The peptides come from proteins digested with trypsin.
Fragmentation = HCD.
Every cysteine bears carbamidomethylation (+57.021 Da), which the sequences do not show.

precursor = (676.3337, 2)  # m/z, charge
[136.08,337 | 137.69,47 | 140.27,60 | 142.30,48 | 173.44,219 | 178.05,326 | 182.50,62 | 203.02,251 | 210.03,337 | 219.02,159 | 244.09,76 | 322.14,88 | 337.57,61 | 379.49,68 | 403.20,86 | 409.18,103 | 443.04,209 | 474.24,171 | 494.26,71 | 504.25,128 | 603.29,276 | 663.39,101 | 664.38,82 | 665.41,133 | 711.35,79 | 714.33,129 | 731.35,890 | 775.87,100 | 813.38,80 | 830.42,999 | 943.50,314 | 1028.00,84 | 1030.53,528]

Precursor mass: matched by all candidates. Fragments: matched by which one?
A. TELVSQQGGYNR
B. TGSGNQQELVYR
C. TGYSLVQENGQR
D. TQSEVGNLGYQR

Choose C, TGYSLVQENGQR. Matched b and y fragment ions: 0 for A, 0 for B, 8 for C and 0 for D.

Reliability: 0.99
Assigned peaks: 136.08 (Imm-Y); 322.14 (b3); 409.18 (b4); 474.24 (y4); 504.25 (b5-H2O); 603.29 (y5); 714.33 (y6-NH3); 731.35 (y6); 830.42 (y7); 943.50 (y8); 1030.53 (y9)